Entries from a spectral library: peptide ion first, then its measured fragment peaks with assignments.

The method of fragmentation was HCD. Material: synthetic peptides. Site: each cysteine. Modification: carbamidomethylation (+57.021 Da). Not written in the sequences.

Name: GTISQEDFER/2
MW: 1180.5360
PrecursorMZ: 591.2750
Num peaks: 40
131.082 3 a2
159.077 8 b2
175.119 6 y1
201.123 3 int. IS
203.121 3
226.154 3
231.116 2
254.150 43 b3-H2O
272.160 9 b3
304.161 4 y2
331.197 2 a4
341.182 5 b4-H2O
359.192 14 b4
412.183 5 y6^2
451.229 8 y3
455.699 12 y7^2
469.242 5 b5-H2O
487.252 5 b5
503.236 5 y8-H2O^2
503.730 5 y8-NH3^2
512.241 45 y8^2
560.268 4
562.759 3 y9^2
563.252 4
563.745 6
566.257 15 y4
573.266 6
573.758 6
582.269 44 prec-H2O^2
598.284 2 b6-H2O
616.293 3 b6
695.299 34 y5
806.320 2
823.357 31 y6
878.377 3
892.377 5 y7-H2O
893.368 7 y7-NH3
910.389 100 y7
950.439 3
1023.474 12 y8
Confidence: 99%

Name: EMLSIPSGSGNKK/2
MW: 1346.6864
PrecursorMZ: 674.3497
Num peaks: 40
129.102 21 y1-H2O
147.113 8 y1
173.128 6 int. LS-CO
175.118 6
183.112 7 int. LS-H2O
185.091 5 int. PS
201.123 7 int. LS
233.095 16 a2
243.079 3 b2-H2O
258.144 5
261.090 23 b2
296.195 4
312.155 5
329.150 4
353.218 8
356.164 6 b3-H2O
371.227 6
374.173 6 b3
387.709 7 y8^2
425.185 15
443.195 26 b4-H2O
461.205 7 b4
470.298 4
552.800 6
556.280 4 b5-H2O
610.350 7
628.303 8
642.335 4
642.845 5
656.346 4
664.841 4
665.335 4
665.836 5 prec-NH3^2
677.357 5 y7
756.394 8 y8-H2O
757.383 4 y8-NH3
774.410 100 y8
887.498 10 y9
974.534 14 y10
1087.603 6 y11
Confidence: 99%

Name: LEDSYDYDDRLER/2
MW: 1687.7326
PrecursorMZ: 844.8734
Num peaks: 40
112.086 14 imm R-NH3
129.102 11
136.076 43 imm Y
175.119 93 y1
203.066 11 int. DS
215.140 50 a2
222.714 11
223.107 17 int. SY-CO
243.133 32 b2
251.102 21 int. SY
279.099 12 int. YD
287.178 47
304.160 17 y2
314.097 11
341.214 15
344.690 77
358.160 20 b3
366.128 13 int. DSY
417.245 39 y3
483.737 100 y7^2
513.326 12
514.266 16
531.327 11
540.631 12
556.316 14 y4-NH3
572.223 11
573.342 19 y4
657.299 12
666.296 59 y10^2
671.345 27 y5-NH3
723.283 11 b6
723.810 16 y11^2
732.439 19
786.373 17 y6-NH3
827.408 14
949.441 30 y7-NH3
1030.394 12
1064.463 20 y8-NH3
1422.502 11
1516.099 11
Confidence: 99%

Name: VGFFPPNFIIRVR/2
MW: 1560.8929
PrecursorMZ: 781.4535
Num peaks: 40
120.081 100 imm F
129.103 7 a2
157.096 6 b2
175.119 23 y1
212.102 5 int. PN
217.133 6
228.134 15
243.117 19
254.150 6
259.144 17
267.148 8
274.187 5 y2
304.165 36 b3
341.218 12
342.200 7
359.170 5 int. PNF
373.224 4
423.238 9
456.224 5 int. FPPN
499.301 7 y8-NH3^2
507.813 29 y8^2
526.336 7
547.827 33 y9-NH3^2
556.339 68 y9^2
629.876 9 y10^2
630.373 10 y10^2 13C
639.432 5 y5-NH3
731.919 6 y12^2
803.523 5 y6
858.520 9
900.534 7 y7-NH3
954.590 6
955.573 20
972.594 6
997.591 22 y8-NH3
1014.621 23 y8
1051.639 8
1069.649 10
1094.646 33 y9-NH3
1111.673 32 y9
Confidence: 99%

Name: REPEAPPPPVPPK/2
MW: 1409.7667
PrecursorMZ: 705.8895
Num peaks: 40
129.102 6 y1-H2O
147.113 4 y1
175.119 3
186.123 2
195.113 2 int. PP
226.155 3 y2-H2O
231.097 3
241.081 4
244.165 21 y2
259.092 4
323.207 4 y3-H2O
338.182 6
340.672 13 b6^2
341.218 100 y3
389.197 17 b7^2
437.723 11 b8^2
467.226 2
486.254 3 b9^2
488.289 2 int. PPPPV
511.785 2
512.239 3
566.291 2
567.294 3
576.308 2
583.283 8 b5
584.300 2
637.329 10
665.322 2
680.332 3 b6
688.341 2
696.345 7
696.841 8
750.415 9
777.392 2 b7
828.501 2 y8
935.539 4
1022.566 4
1042.567 50 a10
1053.542 2 b10-NH3
1070.561 65 b10
Confidence: 99%